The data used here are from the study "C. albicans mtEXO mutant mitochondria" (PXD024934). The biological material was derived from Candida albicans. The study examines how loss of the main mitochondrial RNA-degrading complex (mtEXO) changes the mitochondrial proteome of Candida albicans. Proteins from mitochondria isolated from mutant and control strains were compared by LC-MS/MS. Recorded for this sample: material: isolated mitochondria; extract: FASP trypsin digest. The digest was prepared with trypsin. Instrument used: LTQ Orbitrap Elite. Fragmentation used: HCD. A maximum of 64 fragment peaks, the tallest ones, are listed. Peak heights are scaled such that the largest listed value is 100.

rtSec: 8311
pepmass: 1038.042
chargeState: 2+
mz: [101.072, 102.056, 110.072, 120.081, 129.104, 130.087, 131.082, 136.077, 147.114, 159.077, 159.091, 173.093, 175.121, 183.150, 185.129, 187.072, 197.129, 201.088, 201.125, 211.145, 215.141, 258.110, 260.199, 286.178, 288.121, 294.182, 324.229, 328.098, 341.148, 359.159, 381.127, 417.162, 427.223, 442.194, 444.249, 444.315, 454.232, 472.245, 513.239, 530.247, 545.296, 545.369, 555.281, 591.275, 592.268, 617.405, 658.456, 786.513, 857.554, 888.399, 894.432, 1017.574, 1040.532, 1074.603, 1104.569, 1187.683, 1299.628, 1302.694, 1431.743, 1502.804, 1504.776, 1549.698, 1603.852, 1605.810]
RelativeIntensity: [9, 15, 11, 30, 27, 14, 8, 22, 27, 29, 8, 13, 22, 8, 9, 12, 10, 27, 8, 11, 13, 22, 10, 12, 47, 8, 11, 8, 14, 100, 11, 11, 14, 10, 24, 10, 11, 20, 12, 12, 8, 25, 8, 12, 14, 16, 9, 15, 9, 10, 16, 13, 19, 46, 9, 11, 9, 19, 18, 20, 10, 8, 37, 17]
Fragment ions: imm. E = 102.056 | y1-H2O = 129.104 | y1-NH3 = 130.087 | a2 = 131.082 | y1 = 147.114 | b2 = 159.077 | int TA = 173.093 | int AI = 185.129 | int GE = 187.072 | int IT-H2O = 197.129 | int EA = 201.088 | int IT = 215.141 | int GEA = 258.110 | y2 = 260.199 | int AIT = 286.178 | b3 = 288.121 | b4-H2O = 341.148 | b4 = 359.159 | int TAED = 417.162 | a5 = 444.249 | y4 = 444.315 | b5-H2O = 454.232 | b5 = 472.245 | y5 = 545.369 | b6-H2O = 555.281 | y6 = 658.456 | y8 = 786.513 | y9 = 857.554 | b9 = 888.399 | y10 = 1017.574 | y11 = 1074.603 | y12 = 1187.683 | y13 = 1302.694 | y14 = 1431.743 | y15 = 1502.804 | y16 = 1603.852
Top hit: TGEAITAEDIGC[+57.0215]AGAITALLK (99%)
Calculated mass: 2074.0616 Da; Matched intensity: 67%; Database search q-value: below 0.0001; Precursor neutral mass: 2074.069 Da